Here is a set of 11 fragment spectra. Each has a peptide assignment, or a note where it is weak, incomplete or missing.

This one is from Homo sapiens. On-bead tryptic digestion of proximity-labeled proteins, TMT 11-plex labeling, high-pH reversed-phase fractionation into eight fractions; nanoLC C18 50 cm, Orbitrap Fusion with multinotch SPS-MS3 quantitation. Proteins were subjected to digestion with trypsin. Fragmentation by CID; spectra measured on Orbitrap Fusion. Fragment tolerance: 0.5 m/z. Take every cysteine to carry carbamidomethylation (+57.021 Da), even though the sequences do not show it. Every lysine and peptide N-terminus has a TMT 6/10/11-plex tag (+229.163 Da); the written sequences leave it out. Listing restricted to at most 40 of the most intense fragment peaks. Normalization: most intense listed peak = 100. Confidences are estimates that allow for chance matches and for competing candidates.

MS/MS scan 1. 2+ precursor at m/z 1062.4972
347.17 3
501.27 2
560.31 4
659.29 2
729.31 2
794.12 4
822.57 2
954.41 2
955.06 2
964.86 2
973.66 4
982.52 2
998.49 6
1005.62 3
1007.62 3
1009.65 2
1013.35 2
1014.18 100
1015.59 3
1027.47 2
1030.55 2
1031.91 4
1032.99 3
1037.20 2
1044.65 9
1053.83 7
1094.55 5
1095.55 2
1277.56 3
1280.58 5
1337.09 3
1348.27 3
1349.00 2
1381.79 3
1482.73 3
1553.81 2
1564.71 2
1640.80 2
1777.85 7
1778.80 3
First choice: unidentified
Measured neutral mass: 2122.980 Da

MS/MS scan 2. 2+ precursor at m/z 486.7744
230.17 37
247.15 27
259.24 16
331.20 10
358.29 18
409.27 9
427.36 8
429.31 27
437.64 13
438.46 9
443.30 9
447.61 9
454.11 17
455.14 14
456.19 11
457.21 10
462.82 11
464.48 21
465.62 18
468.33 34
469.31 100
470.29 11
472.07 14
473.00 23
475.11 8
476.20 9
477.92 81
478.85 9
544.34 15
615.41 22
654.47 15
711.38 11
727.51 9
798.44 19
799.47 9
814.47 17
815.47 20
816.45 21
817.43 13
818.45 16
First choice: QAPQGSR
Est. probability: 0.90
Calculated monoisotopic mass: 971.5351 Da | Precursor error: -0.9 ppm | Organism: Homo sapiens | Measured neutral mass: 971.534 Da
Fragment annotation:
p-H2O++ 477.92
b2 429.31
y6 615.41
b6 798.44
b1 358.29
y5 544.34
b4 654.47
b5 711.38
b6 isotope 799.47

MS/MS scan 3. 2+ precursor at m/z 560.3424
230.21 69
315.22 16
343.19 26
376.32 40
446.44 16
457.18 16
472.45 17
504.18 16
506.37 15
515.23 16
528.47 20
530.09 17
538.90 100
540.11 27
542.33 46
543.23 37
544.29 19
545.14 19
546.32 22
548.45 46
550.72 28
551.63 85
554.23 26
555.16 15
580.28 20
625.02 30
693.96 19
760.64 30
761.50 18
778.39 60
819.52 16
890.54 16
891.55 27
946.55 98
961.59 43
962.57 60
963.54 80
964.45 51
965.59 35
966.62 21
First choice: AADSGLK
Est. probability: 0.15
Also possible: SEAGGLK (confidence 0.10); something unlisted (confidence 0.75)
More than one peptide fits the precursor and some of the fragments.
Measured neutral mass: 1118.670 Da
Fragment annotation (first sequence):
p-H2O++ 551.63
y1 376.32
y3 546.32
y3-H2O 528.47
y6 819.52

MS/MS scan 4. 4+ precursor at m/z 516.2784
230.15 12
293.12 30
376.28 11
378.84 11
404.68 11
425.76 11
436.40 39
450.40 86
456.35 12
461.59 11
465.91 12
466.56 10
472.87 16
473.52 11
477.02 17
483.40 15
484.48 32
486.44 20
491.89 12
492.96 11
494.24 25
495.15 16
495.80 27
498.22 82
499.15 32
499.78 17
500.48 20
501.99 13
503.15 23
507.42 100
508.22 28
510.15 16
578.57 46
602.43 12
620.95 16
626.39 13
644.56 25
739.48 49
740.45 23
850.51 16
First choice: unidentified
Measured neutral mass: 2061.084 Da

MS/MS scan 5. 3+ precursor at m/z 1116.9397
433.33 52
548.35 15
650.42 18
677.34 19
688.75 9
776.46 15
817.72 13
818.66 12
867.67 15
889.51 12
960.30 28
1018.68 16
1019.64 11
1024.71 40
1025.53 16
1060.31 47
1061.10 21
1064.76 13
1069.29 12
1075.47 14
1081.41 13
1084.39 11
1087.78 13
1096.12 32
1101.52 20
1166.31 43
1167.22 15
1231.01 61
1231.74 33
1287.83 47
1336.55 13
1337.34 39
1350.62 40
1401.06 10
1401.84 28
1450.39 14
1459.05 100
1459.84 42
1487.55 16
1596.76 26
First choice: no confident match
Measured neutral mass: 3347.797 Da

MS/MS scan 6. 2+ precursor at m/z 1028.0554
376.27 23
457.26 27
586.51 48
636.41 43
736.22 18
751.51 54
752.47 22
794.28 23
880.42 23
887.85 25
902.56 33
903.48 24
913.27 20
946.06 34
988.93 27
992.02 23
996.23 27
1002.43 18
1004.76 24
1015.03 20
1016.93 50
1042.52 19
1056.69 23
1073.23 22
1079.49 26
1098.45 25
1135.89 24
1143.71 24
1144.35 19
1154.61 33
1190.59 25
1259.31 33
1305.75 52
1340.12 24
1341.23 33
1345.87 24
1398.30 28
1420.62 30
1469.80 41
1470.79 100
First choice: NIEPTEYIDDLFK
Est. probability: 0.65
Also possible: something unlisted (confidence 0.35)
Measured neutral mass: 2054.096 Da
Fragment annotation:
y4 751.51
b3 586.51
y3 636.41
y10 1469.80
b2 457.26
y1 376.27
y4 isotope 752.47

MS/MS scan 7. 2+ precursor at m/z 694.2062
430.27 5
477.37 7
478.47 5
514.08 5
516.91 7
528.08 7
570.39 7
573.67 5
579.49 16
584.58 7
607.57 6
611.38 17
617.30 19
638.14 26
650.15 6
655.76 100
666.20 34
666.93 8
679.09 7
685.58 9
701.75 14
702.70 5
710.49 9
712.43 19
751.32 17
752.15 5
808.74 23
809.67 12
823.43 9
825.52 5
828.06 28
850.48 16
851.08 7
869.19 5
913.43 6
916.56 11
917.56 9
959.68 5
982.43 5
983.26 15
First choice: not identified
Measured neutral mass: 1386.398 Da

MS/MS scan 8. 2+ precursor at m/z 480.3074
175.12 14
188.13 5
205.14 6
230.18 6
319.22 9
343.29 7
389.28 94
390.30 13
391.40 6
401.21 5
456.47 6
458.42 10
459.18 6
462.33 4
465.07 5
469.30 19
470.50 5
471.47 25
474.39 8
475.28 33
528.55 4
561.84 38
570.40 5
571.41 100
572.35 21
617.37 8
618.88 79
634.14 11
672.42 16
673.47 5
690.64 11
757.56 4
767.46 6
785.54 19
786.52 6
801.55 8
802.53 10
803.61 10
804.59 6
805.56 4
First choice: unidentified
Measured neutral mass: 958.600 Da

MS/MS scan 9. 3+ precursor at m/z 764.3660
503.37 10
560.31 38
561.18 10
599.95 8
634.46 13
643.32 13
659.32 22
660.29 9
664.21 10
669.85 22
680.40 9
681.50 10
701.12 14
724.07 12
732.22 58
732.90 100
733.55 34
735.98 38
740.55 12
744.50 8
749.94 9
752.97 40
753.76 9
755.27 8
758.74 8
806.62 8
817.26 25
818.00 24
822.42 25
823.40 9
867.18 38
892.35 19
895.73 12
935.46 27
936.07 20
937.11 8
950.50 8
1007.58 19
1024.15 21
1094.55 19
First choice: no confident match
Measured neutral mass: 2290.076 Da

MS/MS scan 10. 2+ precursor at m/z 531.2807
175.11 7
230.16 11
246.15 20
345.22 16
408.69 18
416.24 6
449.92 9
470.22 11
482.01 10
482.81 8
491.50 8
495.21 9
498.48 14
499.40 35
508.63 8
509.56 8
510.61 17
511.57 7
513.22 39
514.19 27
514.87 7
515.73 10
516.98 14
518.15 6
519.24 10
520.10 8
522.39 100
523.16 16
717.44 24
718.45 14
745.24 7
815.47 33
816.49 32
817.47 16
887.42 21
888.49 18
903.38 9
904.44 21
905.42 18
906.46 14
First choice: DAQSNAAR
Est. probability: 0.85
Also possible: something unlisted (confidence 0.15)
Calculated monoisotopic mass: 1060.5464 Da | Precursor error: +0.4 ppm | Organism: Homo sapiens | Measured neutral mass: 1060.547 Da
Fragment annotation:
p-H2O++ 522.39
y7 717.44
b7 887.42
y2 246.15
b1 345.22
y7 isotope 718.45
b5 745.24
y1 175.11
b2 416.24

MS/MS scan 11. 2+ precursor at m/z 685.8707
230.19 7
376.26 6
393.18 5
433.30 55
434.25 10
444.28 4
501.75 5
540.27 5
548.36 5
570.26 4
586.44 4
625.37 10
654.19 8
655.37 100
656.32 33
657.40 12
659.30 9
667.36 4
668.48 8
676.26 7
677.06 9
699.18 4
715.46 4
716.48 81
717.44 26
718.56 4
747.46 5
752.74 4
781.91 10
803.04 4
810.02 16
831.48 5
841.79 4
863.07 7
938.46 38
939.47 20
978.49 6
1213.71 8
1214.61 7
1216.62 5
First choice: unidentified
Measured neutral mass: 1369.727 Da